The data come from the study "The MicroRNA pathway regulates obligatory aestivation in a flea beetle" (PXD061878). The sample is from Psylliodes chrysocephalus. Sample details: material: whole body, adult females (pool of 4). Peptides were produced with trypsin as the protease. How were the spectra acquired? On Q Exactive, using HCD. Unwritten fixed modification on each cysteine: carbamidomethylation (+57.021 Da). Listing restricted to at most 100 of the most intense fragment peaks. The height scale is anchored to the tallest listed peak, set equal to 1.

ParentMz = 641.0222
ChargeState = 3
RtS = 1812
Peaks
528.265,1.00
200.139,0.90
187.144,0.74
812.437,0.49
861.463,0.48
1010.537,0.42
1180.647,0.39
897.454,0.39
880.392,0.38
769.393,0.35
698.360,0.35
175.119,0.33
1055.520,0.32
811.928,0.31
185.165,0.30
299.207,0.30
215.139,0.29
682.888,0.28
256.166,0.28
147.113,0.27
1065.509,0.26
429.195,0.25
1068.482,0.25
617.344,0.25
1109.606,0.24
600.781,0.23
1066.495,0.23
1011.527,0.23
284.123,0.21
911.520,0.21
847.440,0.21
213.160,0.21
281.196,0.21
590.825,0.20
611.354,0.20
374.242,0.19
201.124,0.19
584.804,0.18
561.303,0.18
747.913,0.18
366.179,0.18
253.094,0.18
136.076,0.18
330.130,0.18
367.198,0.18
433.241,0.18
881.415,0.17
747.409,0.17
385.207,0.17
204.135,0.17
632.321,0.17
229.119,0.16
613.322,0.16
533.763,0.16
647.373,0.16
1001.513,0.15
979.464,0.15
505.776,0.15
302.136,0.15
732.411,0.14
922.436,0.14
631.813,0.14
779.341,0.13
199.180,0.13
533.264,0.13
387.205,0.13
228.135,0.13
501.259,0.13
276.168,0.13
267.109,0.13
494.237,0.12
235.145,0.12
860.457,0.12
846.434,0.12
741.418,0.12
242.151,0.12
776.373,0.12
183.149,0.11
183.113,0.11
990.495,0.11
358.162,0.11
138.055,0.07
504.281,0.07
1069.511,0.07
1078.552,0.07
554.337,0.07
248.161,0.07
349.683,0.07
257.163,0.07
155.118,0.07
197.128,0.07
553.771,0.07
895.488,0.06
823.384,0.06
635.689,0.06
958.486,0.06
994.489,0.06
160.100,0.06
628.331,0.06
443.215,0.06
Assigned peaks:
147.113  y1 +K
248.161  y2 +T
433.241  y4 +AN
561.303  y5 +Q
698.360  y6 +H
349.683  y6++
769.393  y7 +A
385.207  y7++
897.454  y8 +Q
1010.537  y9 +L
505.776  y9++
1109.606  y10 +V
1180.647  y11 +A
590.825  y11++
647.373  y12++ +I
682.888  y13++ +A
747.409  y14++ +E
811.928  y15++ +E
861.463  y16++ +V
617.344  y17+++ +K
200.139  b2 +AK
299.207  b3 +V
628.331  b6 +EEA
741.418  b7 +I
911.520  b9 +AV
183.113  b2-NH3
281.196  b3-H2O
256.166  internal AIA
330.130  internal EEA
358.162  internal VEE
443.215  internal EEAI
747.913  y14++ 13C
Matches:
1. AKVEEAIAVLQAHQANTK | 99%
Modified residues: none | Formula: C83H141N25O27 | Precursor mass error: +1.0 ppm | Matched intensity: 39% | From protein: Polyadenylate-binding protein (PSYICH_LOCUS9933, A0A9P0GGU6) | Protein's organism: Psylliodes chrysocephalus | Precursor neutral mass: 1920.045 Da | Residues the ladder does not order: A15-N16